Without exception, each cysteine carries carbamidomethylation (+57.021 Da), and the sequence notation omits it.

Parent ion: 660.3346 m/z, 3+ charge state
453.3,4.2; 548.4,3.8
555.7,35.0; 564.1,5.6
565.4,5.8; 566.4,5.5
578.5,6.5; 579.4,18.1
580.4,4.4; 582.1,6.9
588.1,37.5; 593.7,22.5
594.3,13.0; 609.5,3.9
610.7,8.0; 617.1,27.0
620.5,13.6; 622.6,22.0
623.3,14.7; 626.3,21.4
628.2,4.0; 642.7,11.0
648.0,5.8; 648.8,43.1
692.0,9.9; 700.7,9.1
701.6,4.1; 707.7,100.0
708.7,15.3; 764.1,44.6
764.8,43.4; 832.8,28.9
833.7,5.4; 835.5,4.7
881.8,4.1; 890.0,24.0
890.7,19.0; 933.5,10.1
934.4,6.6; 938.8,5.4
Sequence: LSN[Deamidated]HISSLFREDQIYR
Estimated confidence: 65%
Competing matches: LSNHISSLFREDQ[Deamidated]IYR (confidence 25%)
Source protein: Glucose-6-phosphate 1-dehydrogenase (G6PD, P11413); Location: 183-198; Taxon: Homo sapiens; Neutral mass: 1977.982 Da
Peaks accounted for for the leading candidate: 707.7 -> y11^2, 764.1 -> y12^2, 764.8 -> b13^2, 555.7 -> y13^3, 832.8 -> y13^2, 890.0 -> y14^2, 593.7 -> y14^3, 579.4 -> y4, 620.5 -> y9^2, 933.5 -> y15^2, 692.0 -> b12-H2O^2, 700.7 -> b12^2, 564.1 -> y8^2, 835.5 -> b8-H2O, 580.4 -> y4 13C, 453.3 -> b4

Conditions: Origin (species): Homo sapiens. The sample: genotype: G6PD site-specific acetyl-lysine K403; extract: in-gel trypsin digest of G6PD band. Proteins were subjected to digestion with trypsin. These are CID spectra acquired on LTQ Orbitrap. Fragment m/z values are accurate only to about 0.5.